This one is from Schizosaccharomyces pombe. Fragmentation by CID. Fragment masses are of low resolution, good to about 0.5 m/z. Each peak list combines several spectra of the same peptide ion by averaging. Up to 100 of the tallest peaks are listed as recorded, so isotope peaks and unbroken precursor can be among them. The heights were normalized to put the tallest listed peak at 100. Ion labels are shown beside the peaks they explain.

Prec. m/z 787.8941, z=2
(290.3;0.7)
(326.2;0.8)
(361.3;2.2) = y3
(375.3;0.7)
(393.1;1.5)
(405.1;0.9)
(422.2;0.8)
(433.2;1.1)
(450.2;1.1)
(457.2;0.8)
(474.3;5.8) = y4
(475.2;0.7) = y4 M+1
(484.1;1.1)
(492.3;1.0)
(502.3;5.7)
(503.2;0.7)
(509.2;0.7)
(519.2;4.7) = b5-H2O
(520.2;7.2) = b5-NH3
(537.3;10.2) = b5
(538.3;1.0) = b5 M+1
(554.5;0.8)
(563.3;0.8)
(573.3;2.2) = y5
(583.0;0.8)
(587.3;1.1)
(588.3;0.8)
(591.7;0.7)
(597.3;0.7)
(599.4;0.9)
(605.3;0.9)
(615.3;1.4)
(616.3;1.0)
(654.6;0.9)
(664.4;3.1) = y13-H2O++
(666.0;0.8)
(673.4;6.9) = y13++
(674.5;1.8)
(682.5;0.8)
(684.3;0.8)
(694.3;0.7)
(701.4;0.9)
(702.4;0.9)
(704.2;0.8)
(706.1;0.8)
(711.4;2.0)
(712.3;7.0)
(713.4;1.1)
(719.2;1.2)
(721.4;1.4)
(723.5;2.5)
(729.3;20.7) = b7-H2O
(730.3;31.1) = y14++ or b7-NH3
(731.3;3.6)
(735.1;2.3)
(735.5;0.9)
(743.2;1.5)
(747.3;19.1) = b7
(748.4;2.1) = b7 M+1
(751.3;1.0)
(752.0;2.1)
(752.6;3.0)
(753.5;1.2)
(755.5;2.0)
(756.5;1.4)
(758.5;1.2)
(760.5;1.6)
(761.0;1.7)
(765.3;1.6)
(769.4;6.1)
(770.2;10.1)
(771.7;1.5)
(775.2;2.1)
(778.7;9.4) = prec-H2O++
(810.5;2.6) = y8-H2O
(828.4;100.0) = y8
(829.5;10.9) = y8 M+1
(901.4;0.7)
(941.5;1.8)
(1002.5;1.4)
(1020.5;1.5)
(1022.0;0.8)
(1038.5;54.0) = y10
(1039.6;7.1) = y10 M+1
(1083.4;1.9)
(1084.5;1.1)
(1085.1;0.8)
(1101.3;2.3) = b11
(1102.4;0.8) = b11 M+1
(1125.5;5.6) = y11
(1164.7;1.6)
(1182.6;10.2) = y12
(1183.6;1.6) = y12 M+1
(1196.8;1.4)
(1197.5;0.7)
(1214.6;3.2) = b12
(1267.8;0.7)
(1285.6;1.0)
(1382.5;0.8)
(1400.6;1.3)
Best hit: DNYGSPIPGTVIADR 0.99
Chemical formula: C68H107N19O24
Backbone bonds with an ion: 8 of 14
Source protein: Probable proteasome subunit alpha type-7 (pre10, O59770)
Protein positions: 100-114
Taxon: Schizosaccharomyces pombe
Stretches of unproven order: D1-N2, P6-I7, P8-T10, A13-R15